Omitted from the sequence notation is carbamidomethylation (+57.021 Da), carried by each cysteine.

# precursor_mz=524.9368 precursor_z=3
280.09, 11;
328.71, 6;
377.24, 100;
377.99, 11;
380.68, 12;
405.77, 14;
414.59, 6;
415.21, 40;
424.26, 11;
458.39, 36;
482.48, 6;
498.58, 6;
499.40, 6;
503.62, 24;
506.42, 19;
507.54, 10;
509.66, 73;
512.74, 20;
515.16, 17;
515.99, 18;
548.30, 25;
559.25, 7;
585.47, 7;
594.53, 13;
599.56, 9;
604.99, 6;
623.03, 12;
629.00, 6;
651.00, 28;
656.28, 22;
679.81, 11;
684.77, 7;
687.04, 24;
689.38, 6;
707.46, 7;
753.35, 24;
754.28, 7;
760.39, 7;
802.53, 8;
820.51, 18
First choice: no reliable match

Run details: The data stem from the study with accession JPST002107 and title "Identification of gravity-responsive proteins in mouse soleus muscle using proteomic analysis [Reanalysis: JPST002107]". The sample analysed here came from Mus musculus. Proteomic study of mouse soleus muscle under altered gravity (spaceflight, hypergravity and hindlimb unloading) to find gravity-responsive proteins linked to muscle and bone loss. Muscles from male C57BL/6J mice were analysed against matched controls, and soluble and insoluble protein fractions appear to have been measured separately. The protease used was trypsin. Precursors were fragmented using CID; instrument: LTQ Orbitrap Elite. The fragment scans are low resolution (about ±0.5 m/z).